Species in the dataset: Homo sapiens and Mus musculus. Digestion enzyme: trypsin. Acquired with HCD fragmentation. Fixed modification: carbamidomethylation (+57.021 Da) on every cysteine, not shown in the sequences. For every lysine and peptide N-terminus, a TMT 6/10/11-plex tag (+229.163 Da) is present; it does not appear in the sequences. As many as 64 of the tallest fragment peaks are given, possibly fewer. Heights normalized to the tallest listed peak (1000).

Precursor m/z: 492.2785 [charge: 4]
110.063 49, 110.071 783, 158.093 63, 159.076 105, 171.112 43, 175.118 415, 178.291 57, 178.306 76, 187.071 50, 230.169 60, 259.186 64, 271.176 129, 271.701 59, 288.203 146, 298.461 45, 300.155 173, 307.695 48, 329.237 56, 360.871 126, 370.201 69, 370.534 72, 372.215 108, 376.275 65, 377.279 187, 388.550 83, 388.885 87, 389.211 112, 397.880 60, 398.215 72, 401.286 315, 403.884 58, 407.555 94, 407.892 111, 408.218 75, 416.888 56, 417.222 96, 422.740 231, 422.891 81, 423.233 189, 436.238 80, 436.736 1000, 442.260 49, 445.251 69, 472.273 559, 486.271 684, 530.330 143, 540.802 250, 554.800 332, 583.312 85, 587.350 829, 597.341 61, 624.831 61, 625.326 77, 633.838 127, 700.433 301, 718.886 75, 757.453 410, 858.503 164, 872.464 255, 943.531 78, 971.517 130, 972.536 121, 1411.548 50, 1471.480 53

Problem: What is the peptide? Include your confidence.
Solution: LRDEEVHTGLGELLR, firm, 99%

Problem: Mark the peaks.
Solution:
y1: 175.118
y2: 288.203
y3: 401.286
y4: 530.330
y5: 587.350
y6: 700.433
y7: 757.453
y8: 858.503
b3++: 307.695
b4++: 372.215
b5: 872.464
b5++: 436.736
b6++: 486.271
b7++: 554.800
b7+++: 370.201
b8+++: 403.884
b9++: 633.838
b9+++: 422.891
b11++: 718.886
y1-NH3: 158.093
y2-NH3: 271.176
b9-H2O++: 624.831
b9-NH3++: 625.326
int(TG): 159.076
int(GL): 171.112
int(GE): 187.071
int(LGE): 300.155
imm(H): 110.071
intact tag: 230.169
b7+++ isotope: 370.534

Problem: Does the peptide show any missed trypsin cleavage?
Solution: n = 1; after R2.

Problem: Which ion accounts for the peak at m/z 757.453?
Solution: The peak at m/z 757.453 is assigned to y7, which represents the last 7 residues (GLGELLR), charge 1+.

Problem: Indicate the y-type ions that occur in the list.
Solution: y1, y2, y3, y4, y5, y6, y7 and y8.